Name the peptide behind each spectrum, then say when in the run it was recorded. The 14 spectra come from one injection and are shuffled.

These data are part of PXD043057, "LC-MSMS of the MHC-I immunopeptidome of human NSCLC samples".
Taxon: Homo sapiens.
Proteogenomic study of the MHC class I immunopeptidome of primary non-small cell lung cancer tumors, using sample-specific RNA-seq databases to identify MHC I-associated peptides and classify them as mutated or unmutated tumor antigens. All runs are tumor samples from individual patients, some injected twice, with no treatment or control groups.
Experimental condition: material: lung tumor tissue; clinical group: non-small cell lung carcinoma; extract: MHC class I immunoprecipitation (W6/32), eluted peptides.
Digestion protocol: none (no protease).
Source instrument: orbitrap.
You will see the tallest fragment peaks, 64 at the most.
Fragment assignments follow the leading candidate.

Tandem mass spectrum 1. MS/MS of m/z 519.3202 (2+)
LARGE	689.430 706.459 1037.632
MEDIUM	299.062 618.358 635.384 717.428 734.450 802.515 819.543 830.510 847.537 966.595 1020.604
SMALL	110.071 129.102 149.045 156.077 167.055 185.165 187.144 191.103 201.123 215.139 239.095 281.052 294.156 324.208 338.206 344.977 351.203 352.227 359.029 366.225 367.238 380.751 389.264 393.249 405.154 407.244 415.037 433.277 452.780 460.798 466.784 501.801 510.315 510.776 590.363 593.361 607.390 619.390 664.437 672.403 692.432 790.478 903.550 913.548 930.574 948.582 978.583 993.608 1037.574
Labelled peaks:
110.07	immonium H
191.10	y2
294.16	internal GHV
510.32	precursor-H2O^2
607.39	a5
618.36	b5-NH3
635.38	b5
706.46	a6
717.43	b6-NH3
734.45	b6
819.54	a7
830.51	b7-NH3
847.54	b7
930.57	b8-H2O
948.58	b8
1037.63	precursor
Putative IDs: {"RRKGHVITA": "confident"}
RT: 13.7 min

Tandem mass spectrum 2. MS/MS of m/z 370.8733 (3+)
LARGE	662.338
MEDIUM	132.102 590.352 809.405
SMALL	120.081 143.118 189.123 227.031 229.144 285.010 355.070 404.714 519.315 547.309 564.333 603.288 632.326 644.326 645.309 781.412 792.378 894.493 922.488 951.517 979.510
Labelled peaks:
120.08	immonium F
132.10	y1
189.12	y2
519.32	a4
547.31	b4
644.33	b5-H2O
645.31	b5-NH3
662.34	b5
781.41	a6
792.38	b6-NH3
809.41	b6
894.49	a7
922.49	b7
951.52	a8
979.51	b8
Putative IDs: {"RRFSDFLGL": "confident"}
RT: 68.8 min

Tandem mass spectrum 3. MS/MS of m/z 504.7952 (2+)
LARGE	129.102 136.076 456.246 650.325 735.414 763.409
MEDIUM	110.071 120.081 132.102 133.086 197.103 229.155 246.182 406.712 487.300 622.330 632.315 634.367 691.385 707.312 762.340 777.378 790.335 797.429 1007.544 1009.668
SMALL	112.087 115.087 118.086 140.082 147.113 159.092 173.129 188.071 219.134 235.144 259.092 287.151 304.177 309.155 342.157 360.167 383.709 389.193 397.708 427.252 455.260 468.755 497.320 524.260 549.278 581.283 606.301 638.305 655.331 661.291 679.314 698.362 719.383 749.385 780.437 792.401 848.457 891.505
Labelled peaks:
112.09	immonium R-NH3
118.09	y1
120.08	immonium F
229.16	y2-NH3
246.18	y2
287.15	b2-NH3
304.18	b2
549.28	b5
622.33	a6
632.32	b6-H2O
650.33	b6
735.41	a7
763.41	b7
891.51	b8
Putative IDs: {"FRASSTLKV": "confident"}
Looks chimeric with: GRYFGGRVV, charge 2, m/z 505.78; its peaks: y5 487.30, b4 524.26, b5 581.28, y6 634.37, b6 638.31, y7 797.43
RT: 36.0 min

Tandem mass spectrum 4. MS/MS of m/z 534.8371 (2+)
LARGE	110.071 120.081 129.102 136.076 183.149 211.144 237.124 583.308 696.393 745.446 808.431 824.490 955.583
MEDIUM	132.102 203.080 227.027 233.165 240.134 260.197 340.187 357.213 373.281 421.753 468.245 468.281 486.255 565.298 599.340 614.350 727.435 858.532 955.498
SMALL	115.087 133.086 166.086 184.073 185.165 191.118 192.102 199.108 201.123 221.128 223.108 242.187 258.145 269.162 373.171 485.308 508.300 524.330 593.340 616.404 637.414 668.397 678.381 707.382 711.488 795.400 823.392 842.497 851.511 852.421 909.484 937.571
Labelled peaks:
132.10	y1
183.15	a2
211.14	b2
242.19	y2-H2O
260.20	y2
340.19	b6-NH3^2
357.21	internal KDL
373.17	internal EKD
373.28	y3
468.28	internal PLEK
485.31	internal KDLK
486.26	internal LEKD
583.31	internal PLEKD
616.40	y5
668.40	a6
678.38	b6-H2O
696.39	b6
727.44	y6-H2O
745.45	y6
858.53	y7
937.57	b8
955.58	y8
Putative IDs: {"LPLEKDLKI": "confident"}
Looks chimeric with: IFTNTVARF, charge 2, m/z 534.80; its peaks: y1 166.09, y5 593.34, y6 707.38, y7 808.43, y8 955.50
RT: 53.3 min

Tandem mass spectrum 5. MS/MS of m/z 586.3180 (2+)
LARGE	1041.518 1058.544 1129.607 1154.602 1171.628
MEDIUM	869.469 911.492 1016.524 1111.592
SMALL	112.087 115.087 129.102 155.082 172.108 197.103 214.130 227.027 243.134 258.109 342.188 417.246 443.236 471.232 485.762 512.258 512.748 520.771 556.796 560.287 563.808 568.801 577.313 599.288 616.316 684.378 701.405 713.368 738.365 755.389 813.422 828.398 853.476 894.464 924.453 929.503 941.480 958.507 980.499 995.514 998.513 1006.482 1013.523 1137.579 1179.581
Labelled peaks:
112.09	immonium R-NH3
197.10	b2-NH3
214.13	b2
243.13	y2-H2O
342.19	b3
417.25	y3
443.24	a4
471.23	b4
512.26	b8-NH3^2
520.77	b8^2
577.31	precursor-H2O^2
599.29	b5
684.38	y5-NH3
701.41	y5
738.37	b6-NH3
755.39	b6
813.42	y6-NH3
894.46	b7-NH3
911.49	b7
941.48	y7-NH3
958.51	y7
1171.63	precursor
Putative IDs: {"GRQEQRREL": "confident"}
RT: 14.9 min

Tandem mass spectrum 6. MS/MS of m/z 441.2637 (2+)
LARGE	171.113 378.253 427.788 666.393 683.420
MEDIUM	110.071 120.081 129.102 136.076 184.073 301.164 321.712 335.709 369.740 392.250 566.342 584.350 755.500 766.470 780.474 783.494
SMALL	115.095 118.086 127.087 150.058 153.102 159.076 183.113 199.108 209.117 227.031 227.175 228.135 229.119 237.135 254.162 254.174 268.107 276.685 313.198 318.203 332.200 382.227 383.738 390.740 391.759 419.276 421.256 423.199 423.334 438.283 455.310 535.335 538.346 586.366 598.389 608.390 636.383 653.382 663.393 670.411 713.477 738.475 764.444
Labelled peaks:
118.09	y1
171.11	a2
199.11	b2
228.14	y2-H2O
229.12	y2-NH3
382.23	y7-NH3^2
390.74	y7^2
438.28	internal PRAL
535.34	internal PPRAL
566.34	internal PRALQ
586.37	y5
608.39	a6
636.38	b6
663.39	internal PPRALQ
666.39	y6-NH3
683.42	y6
764.44	b7
780.47	y7
Putative IDs: {"TPPRALQV": "confident"}
RT: 35.7 min

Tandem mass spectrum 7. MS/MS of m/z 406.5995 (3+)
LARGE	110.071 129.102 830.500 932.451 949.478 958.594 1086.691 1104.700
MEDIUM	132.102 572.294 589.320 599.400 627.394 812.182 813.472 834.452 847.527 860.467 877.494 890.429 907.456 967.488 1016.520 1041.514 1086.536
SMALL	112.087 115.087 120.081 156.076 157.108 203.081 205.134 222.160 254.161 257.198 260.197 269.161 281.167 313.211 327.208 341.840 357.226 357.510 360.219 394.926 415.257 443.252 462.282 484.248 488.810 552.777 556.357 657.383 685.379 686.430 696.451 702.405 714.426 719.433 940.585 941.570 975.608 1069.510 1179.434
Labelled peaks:
112.09	immonium R-NH3
120.08	immonium F
132.10	y1
157.11	b2^2
260.20	y2
313.21	b2
443.25	b3-NH3
572.29	b4-NH3
589.32	b4
685.38	b5-NH3
702.41	b5
813.47	b6-NH3
830.50	b6
940.59	b7-H2O
941.57	b7-NH3
958.59	b7
1086.69	b8
Putative IDs: {"RRFEIKKKL": "confident"}
RT: 22.9 min

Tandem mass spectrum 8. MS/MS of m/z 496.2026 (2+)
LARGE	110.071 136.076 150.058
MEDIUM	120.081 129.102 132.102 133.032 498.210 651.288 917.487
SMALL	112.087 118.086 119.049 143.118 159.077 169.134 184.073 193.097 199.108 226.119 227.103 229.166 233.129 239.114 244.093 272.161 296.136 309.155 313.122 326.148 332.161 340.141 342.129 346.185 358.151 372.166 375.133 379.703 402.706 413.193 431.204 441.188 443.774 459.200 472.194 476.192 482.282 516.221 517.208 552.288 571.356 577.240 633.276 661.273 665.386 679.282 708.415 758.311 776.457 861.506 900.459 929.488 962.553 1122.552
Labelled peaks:
110.07	immonium H
136.08	immonium Y
150.06	y1
159.08	internal TG
193.10	a2
239.11	internal HT
296.14	internal HTG
313.12	y2
358.15	b3
431.20	a4
441.19	b4-H2O
459.20	b4
498.21	b5-H2O
516.22	b5
651.29	a6
661.27	b6-H2O
679.28	b6
Putative IDs: {"GYHTGYYM": "confident"}
RT: 38.4 min

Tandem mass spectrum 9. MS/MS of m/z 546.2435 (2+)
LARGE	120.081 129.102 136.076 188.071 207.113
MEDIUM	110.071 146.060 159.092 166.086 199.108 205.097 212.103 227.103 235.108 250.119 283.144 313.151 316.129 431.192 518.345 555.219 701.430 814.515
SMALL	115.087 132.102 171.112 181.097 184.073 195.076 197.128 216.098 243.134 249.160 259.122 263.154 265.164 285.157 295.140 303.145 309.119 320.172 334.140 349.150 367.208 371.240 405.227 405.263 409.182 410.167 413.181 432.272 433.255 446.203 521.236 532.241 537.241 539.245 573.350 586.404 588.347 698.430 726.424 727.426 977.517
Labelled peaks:
136.08	immonium Y
159.09	immonium W
205.10	y1
207.11	a2
235.11	b2
295.14	internal PNT-H2O
313.15	internal PNT
316.13	y2-H2O
334.14	y2
349.15	b3
413.18	y3-H2O
431.19	y3
446.20	b4
532.24	y4
537.24	precursor-H2O^2
539.25	internal PNTPE
Putative IDs: {"AYNPNTPEW": "confident"}
RT: 46.4 min

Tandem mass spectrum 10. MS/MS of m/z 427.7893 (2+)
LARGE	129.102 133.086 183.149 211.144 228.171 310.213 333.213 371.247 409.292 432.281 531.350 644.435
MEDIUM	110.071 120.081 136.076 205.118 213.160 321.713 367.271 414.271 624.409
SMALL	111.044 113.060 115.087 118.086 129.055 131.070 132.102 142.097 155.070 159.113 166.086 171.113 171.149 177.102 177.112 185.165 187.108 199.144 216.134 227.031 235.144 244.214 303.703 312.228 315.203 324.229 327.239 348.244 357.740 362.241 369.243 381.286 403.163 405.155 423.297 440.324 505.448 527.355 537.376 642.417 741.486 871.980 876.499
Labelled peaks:
118.09	y1
171.15	internal VV-CO
183.15	a2
185.17	internal LV-CO
187.11	y2-H2O
199.14	internal VV
205.12	y2
211.14	b2
213.16	internal LV
216.13	internal KS
228.17	internal VK
310.21	internal PLV
312.23	internal LVV
315.20	y3-H2O
324.23	b3
327.24	internal VVK
333.21	y3
362.24	y7-H2O^2
371.25	y7^2
414.27	y4-H2O
423.30	b4
432.28	y4
440.32	internal LVVK
531.35	y5
537.38	internal PLVVK
624.41	internal PLVVKS
644.44	y6
741.49	y7
Putative IDs: {"IPLVVKSV": "confident"}
RT: 47.2 min

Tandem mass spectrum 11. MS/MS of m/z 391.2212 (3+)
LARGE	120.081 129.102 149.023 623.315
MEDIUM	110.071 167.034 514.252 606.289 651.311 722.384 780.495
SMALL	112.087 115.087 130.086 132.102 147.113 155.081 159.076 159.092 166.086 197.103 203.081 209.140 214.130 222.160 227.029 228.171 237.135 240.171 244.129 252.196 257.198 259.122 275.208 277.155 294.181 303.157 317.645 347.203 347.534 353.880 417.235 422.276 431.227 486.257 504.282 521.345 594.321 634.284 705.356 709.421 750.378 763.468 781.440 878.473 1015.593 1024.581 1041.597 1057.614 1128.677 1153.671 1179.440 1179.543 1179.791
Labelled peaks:
110.07	immonium H
112.09	immonium R-NH3
120.08	immonium F
159.09	immonium W
166.09	y1
197.10	b2-NH3
214.13	b2
277.16	y2-NH3
294.18	y2
317.65	b5-NH3^2
422.28	y3
431.23	b7-NH3^2
486.26	a4
514.25	b4
521.35	y4
623.32	a5
634.28	b5-NH3
651.31	b5
722.38	a6
750.38	b6
878.47	b7
Putative IDs: {"GRWNHVKKF": "confident"}
RT: 24.0 min

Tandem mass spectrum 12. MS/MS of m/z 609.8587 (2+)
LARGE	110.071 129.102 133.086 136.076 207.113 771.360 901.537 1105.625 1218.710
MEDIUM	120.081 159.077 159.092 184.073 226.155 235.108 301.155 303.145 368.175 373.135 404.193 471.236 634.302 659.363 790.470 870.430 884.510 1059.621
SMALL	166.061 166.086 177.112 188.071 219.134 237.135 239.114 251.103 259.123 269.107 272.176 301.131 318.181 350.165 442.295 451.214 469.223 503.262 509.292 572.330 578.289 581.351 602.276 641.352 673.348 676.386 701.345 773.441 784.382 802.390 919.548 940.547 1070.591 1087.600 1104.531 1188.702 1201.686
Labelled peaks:
136.08	immonium Y
159.09	immonium W
318.18	y2
572.33	b4-NH3
659.36	b5-NH3
676.39	b5
773.44	b6
884.51	b7-NH3
901.54	b7
1070.59	b8-NH3
1218.71	precursor
Putative IDs: {"RRYLSPKWI": "confident"}
RT: 46.6 min

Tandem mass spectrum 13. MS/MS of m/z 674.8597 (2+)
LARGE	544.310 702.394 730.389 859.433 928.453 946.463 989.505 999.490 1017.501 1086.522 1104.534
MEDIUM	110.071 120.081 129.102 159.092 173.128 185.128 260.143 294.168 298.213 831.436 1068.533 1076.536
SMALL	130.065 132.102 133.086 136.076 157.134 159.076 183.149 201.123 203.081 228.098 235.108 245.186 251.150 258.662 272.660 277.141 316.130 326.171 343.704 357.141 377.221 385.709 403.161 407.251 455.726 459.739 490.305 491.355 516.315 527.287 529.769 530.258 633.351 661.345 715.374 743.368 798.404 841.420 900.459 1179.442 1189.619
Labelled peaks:
110.07	immonium H
132.10	y1
159.08	internal SA
159.09	immonium W
173.13	internal SL-CO
201.12	internal SL
245.19	y2
251.15	internal IH
277.14	b2-NH3
294.17	b2
316.13	internal WE
403.16	internal WES
407.25	b3
516.32	a4
527.29	b4-NH3
544.31	b4
702.39	a5
730.39	b5
831.44	a6
841.42	b6-H2O
859.43	b6
928.45	b7-H2O
946.46	b7
989.51	a8
999.49	b8-H2O
1017.50	b8
1076.54	a9
1086.52	b9-H2O
1104.53	b9
Putative IDs: {"HRIHWESASLL": "confident"}
RT: 51.0 min

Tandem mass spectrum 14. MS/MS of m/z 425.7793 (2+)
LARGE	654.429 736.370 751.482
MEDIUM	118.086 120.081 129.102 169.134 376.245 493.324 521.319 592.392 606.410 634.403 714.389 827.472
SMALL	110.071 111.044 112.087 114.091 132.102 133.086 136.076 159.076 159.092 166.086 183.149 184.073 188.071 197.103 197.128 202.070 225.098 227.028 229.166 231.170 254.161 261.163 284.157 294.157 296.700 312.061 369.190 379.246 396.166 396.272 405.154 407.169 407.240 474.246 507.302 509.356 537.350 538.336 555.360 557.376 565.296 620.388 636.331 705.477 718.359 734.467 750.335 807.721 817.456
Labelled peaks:
112.09	immonium R-NH3
118.09	y1
169.13	a2
197.13	b2
231.17	y2
376.25	y7^2
507.30	b5
521.32	internal PPRGI
537.35	internal PRGII
557.38	y5
592.39	a6
620.39	b6
634.40	internal PPRGII
654.43	y6
751.48	y7
Putative IDs: {"VPPRGIIV": "confident"}
RT: 44.7 min